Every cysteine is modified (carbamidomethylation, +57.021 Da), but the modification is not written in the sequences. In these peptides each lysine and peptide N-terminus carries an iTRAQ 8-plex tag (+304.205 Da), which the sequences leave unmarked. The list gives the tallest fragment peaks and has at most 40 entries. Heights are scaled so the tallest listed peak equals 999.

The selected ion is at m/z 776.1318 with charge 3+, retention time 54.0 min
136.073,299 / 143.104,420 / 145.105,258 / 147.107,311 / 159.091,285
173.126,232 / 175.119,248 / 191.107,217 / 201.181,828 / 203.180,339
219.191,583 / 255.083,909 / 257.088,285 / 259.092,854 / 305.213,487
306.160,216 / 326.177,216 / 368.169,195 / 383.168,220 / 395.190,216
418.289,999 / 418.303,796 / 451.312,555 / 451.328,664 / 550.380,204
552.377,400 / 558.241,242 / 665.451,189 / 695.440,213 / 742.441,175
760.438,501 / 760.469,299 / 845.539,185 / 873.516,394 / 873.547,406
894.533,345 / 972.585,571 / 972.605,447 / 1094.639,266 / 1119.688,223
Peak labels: 451.312 y1, 665.451 y3, 894.533 y5, 1094.639 y7, 418.303 b1, 760.438 b5, 873.547 b6, 972.605 b7, 1119.688 b8, 742.441 b5-18, 845.539 a6, 305.213 cleaved tag
Rank 1: LPTSGIVFLSLNDLTK
Posterior probability: 50%
Could also be: LPTSGIVFISLNDLTK 50%
Mass alone cannot separate the I and L versions.
Measured neutral mass: 2325.374 Da

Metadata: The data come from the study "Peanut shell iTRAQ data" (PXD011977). The sample material stems from Arachis hypogaea. Protease: trypsin. The mass spectrometer used for acquisition was TripleTOF 5600.